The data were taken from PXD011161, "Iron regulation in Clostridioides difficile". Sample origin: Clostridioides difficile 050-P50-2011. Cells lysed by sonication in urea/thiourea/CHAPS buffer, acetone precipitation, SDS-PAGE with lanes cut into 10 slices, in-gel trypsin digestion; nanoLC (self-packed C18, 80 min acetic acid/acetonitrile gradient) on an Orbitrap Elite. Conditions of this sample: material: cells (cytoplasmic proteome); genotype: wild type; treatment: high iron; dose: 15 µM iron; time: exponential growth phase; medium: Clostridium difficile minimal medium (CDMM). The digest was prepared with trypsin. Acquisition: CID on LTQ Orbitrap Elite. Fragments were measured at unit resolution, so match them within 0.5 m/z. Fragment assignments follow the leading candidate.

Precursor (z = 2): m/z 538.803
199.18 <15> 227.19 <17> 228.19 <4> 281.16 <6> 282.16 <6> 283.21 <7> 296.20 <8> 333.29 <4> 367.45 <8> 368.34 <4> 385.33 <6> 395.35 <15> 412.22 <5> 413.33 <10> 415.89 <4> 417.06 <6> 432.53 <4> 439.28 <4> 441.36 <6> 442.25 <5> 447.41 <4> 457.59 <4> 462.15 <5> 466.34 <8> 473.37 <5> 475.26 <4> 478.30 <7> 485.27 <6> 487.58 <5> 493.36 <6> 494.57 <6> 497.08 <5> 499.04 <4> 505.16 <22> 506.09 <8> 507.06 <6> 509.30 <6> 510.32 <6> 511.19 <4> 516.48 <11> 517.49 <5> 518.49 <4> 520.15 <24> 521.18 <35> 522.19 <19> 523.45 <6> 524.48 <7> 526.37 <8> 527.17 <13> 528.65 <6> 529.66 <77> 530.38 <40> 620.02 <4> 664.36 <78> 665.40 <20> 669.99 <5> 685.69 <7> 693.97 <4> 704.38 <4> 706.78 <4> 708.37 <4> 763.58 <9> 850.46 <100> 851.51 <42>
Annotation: y4 = 466.34; y6 +PT = 664.36; y7 +V = 763.58; y8 +S = 850.46; b2 +IL = 227.19; b4 +SV = 413.33; b3-18 = 296.20; b4-18 = 395.35; a2 = 199.18; a4 = 385.33; parent-18^2 = 529.66; y6+i = 665.40; y8+i = 851.51
Proposed peptide: ILSVPTFN[Deamidated]GK
Probability: 90%
Molecular formula: C50H81N11O15
Theoretical neutral mass: 1075.5914 Da
Bonds covered: 4 of 9
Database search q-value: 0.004
Observed mass: 1075.591 Da